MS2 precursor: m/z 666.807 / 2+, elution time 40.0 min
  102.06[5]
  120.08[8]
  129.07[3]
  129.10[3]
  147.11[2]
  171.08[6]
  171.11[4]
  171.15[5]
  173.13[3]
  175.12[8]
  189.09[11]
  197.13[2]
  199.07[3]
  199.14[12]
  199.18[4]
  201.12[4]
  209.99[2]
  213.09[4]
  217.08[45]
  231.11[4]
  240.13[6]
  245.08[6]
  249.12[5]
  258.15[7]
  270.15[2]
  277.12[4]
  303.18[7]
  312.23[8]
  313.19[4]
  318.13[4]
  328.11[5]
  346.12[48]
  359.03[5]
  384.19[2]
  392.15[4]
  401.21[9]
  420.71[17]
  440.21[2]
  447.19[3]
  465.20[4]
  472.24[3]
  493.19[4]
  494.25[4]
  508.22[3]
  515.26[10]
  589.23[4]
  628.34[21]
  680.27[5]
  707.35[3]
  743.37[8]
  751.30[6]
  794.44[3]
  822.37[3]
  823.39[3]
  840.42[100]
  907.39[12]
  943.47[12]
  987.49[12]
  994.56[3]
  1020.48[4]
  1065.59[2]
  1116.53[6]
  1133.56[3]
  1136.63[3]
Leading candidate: TDEFPDINPER 0.99
Chemical formula: C57H85N15O22 | Intensity explained: 69% | From protein: Low-affinity Na(+)/H(+) antiporter NhaS1 (nhaS1, P73863) | Position in protein: 439-449 | Order not shown by the fragments: T1-D2, P9-E10
What each peak is:
y1 +R	175.12
y3 +PE	401.21
y4 +N	515.26
y5 +I	628.34
y6 +D	743.37
y7 +P	840.42
y7^2	420.71
y8 +F	987.49
y8^2	494.25
y9 +E	1116.53
b2 +TD	217.08
b3 +E	346.12
b4 +F	493.19
y3-17	384.19
y7-17	823.39
b2-18	199.07
b3-18	328.11
a2	189.09
a3	318.13
a4	465.20
int(PD)	213.09
int(DE)	245.08
int(EF-28)	249.12
int(EF)	277.12
int(DEF)	392.15
int(PDIN)	440.21
imm E	102.06
imm F	120.08
Likely also present: VVLIGVAGDSGC[Carbamidomethyl]GK, charge 2, m/z 666.35; its peaks: y1 147.11, b2 199.14, b3 312.23, y5 508.22, y7 680.27, y8 751.30, y10 907.39, y11 1020.48, y12 1133.56

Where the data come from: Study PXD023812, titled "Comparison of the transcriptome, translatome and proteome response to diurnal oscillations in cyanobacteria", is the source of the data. The sample under study is from Synechocystis sp. PCC 6803 substr. GT-I. Sample conditions: strain: PCC 6803 substrain GT-I; material: cells; medium: BG-11; setting: turbidostat photobioreactor, artificial day-night light regime, 7% CO2. Enzymatic digestion was performed using trypsin. Instrument: Q Exactive HF, HCD.